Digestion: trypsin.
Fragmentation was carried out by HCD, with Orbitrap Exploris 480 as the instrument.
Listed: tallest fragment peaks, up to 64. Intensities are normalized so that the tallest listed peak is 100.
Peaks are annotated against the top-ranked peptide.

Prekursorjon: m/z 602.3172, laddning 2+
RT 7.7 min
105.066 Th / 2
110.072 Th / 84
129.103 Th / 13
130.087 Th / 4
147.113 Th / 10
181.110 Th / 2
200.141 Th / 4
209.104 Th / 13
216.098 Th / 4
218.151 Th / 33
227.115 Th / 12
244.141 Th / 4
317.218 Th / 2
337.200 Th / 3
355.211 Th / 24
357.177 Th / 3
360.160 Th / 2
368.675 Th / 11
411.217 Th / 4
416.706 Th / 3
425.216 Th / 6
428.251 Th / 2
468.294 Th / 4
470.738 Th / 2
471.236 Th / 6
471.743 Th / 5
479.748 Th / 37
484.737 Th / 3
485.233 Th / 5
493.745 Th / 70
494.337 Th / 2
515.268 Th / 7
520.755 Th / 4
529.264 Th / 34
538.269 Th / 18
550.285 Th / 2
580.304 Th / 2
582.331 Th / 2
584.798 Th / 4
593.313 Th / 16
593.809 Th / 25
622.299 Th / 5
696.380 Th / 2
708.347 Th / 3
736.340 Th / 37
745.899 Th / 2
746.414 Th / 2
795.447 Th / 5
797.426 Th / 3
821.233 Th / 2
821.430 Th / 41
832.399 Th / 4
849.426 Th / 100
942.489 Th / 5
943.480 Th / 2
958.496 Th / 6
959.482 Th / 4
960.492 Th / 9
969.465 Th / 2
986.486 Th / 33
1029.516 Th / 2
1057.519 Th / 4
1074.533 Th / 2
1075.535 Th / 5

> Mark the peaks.
y1+ +K at 147.113, y2+ +A at 218.151, y3+ +H at 355.211, y4+ +L at 468.294, y6+ +NN at 696.380, y7+ +T at 797.426, y8+ +Y at 960.492, b2+ +SR at 244.141, b5+ +YTN at 622.299, b6+ +N at 736.340, b6++ at 368.675, b7+ +L at 849.426, b7++ at 425.216, b8+ +H at 986.486, b8++ at 493.745, b9+ +A at 1057.519, b9++ at 529.264, y1-H2O+ at 129.103, y1-NH3+ at 130.087, y2-H2O+ at 200.141, y3-H2O+ at 337.200, y8-H2O+ at 942.489, y8-H2O++ at 471.743, y9-NH3++ at 550.285, b2-NH3+ at 227.115, b6-NH3++ at 360.160, b7-NH3+ at 832.399, b7-NH3++ at 416.706, b8-NH3+ at 969.465, b8-H2O++ at 484.737, b8-NH3++ at 485.233, b9-NH3++ at 520.755, a6+ at 708.347, a7+ at 821.430, parent-H2O++ at 593.313, parent-NH3++ at 593.809, internal HA-CO at 181.110, internal HA at 209.104, internal TN at 216.098, imm(H) at 110.072

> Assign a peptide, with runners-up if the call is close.
#1 SRYTNNLHAK - 0.99